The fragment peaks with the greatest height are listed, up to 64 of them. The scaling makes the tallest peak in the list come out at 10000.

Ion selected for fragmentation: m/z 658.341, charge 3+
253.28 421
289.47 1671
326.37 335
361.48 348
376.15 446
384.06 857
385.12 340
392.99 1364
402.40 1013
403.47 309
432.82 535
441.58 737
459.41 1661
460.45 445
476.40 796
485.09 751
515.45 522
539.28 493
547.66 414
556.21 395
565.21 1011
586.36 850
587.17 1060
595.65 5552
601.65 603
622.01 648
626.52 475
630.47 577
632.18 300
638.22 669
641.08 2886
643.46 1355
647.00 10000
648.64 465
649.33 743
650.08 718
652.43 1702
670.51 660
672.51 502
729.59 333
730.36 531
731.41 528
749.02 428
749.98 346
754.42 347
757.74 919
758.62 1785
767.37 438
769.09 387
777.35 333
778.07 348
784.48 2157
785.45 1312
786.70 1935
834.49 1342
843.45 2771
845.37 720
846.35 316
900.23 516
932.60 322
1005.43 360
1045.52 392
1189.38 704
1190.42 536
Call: K(+229.16)TPNNPSC(+57.02)NTDLINR (prob. 0.95)
Mods: a TMT 6/10/11-plex tag on K1 and carbamidomethylation on C8; Chemical formula: C78[13C]4H138N25[15N]O28S; Calculated monoisotopic mass: 1971.9999 Da; Bonds covered: 11 of 14; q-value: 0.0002; Protein's organism: Mus musculus
Fragment matches: y2 = 289.47, y3 = 402.40, y4 = 515.45, y5 = 630.47, y8 = 1005.43, y10^2+ = 595.65, y13^2+ = 757.74, b2 = 459.41, b4 = 670.51, b5 = 784.48, b5^2+ = 392.99, b7^2+ = 485.09, b8^2+ = 565.21, b9^2+ = 622.01, b10^2+ = 672.51, b12^2+ = 786.70, b14^2+ = 900.23, y10-H2O^2+ = 586.36, y11-H2O^2+ = 643.46, y3 13C = 403.47, b2 13C = 460.45, b5 13C = 785.45

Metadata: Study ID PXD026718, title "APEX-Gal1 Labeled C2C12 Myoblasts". organism=Mus musculus. Recorded for this sample: strain: C2C12; material: myoblast cells; treatment: APEX-galectin-1 proximity labeling; extract: streptavidin enrichment of biotinylated proteins. Digestion: trypsin. Fragmentation was carried out by CID, with Orbitrap Fusion as the instrument. Low-resolution MS/MS; allow 0.5 m/z on fragment masses.